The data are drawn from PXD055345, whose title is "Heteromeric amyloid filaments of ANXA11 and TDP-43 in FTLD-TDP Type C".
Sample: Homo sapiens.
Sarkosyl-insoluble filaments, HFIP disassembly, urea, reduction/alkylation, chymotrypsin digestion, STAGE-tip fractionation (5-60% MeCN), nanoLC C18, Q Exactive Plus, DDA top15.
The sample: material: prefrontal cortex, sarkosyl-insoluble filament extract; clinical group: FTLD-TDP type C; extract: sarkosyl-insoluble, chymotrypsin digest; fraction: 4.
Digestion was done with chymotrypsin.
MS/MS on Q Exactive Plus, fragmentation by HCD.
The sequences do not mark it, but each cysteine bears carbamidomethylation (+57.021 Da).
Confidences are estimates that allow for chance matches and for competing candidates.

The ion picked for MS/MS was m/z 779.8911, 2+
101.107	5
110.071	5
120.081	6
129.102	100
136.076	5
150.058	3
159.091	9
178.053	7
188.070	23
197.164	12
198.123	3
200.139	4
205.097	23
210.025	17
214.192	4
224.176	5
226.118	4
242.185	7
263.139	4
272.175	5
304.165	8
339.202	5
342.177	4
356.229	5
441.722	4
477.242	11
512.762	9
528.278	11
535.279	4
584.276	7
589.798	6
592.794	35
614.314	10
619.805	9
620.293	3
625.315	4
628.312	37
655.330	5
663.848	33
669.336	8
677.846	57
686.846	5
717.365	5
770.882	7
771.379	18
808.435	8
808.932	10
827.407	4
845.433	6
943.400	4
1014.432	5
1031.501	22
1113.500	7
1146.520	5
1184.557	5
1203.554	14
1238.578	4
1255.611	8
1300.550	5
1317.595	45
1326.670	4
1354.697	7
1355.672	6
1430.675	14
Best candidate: KINGDWQRADAVW 99%
Modified residues: none
Calculated mass: 1557.7688 Da
Precursor error: -0.8 ppm
Intensity explained: 53%
Bond coverage: 11 of 12
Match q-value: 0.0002
Species: Homo sapiens
Order taken from the database: R8-A9
What each peak is:
101.107	5 a1
110.071	5 unknown
120.081	6 unknown
129.102	100 unknown
136.076	5 unknown
150.058	3 unknown
159.091	9 imm(W)
178.053	7 unknown
188.070	23 unknown
197.164	12 unknown
198.123	3 unknown
200.139	4 unknown
205.097	23 y1
210.025	17 unknown
214.192	4 a2
224.176	5 b2-H2O
226.118	4 unknown
242.185	7 b2
263.139	4 unknown
272.175	5 unknown
304.165	8 y2
339.202	5 b3-NH3
342.177	4 unknown
356.229	5 b3
441.722	4 unknown
477.242	11 unknown
512.762	9 unknown
528.278	11 b5
535.279	4 b9 2+
584.276	7 b10-NH3 2+
589.798	6 unknown
592.794	35 b10 2+
614.314	10 unknown
619.805	9 b11-NH3 2+
620.293	3 unknown
625.315	4 unknown
628.312	37 b11 2+
655.330	5 unknown
663.848	33 unknown
669.336	8 b12-NH3 2+
677.846	57 b12 2+
686.846	5 unknown
717.365	5 y6
770.882	7 precursor-H2O 2+
771.379	18 precursor-NH3 2+
808.435	8 unknown
808.932	10 unknown
827.407	4 y7-H2O
845.433	6 y7
943.400	4 unknown
1014.432	5 unknown
1031.501	22 y8
1113.500	7 unknown
1146.520	5 y9
1184.557	5 unknown
1203.554	14 y10
1238.578	4 b11-NH3
1255.611	8 b11
1300.550	5 unknown
1317.595	45 y11
1326.670	4 unknown
1354.697	7 b12
1355.672	6 unknown
1430.675	14 y12